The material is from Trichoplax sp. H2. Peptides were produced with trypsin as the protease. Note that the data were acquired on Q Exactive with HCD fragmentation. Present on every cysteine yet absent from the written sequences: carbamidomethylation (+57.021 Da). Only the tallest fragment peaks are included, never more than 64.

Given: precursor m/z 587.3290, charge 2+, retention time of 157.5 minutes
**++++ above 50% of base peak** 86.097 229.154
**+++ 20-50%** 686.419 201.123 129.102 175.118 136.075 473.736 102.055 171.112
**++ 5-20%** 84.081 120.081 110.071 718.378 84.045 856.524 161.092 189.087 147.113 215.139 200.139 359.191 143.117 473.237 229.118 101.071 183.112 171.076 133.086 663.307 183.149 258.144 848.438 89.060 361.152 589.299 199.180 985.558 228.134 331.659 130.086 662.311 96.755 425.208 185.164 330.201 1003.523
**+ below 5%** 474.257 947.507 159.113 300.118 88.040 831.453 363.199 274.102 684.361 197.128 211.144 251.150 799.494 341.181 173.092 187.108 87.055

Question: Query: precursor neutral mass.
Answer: It comes to 1172.643 Da, via (m/z − 1.00728) × 2.

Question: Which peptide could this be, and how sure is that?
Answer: {"TSEGIVLAVER": "99%"}

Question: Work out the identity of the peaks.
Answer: 86.097 is imm. L/I, 686.419 is y6, 175.118 is y1, 102.055 is imm. E, 84.045 is imm. E-18, 856.524 is y8, 161.092 is a2, 189.087 is b2, 171.076 is b2-18, 985.558 is y9, 300.118 is b3-18, 274.102 is SEG internal, 799.494 is y7

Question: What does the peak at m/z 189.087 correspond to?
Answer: The peak at m/z 189.087 comes from b2, that is, the first 2 residues (TS), charge 1+.

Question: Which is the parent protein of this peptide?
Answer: Proteasome subunit alpha type (TRIADDRAFT_19919, B3RIP1, Trichoplax adhaerens), residues 42 to 52.

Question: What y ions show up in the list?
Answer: y1, y6, y7, y8 and y9.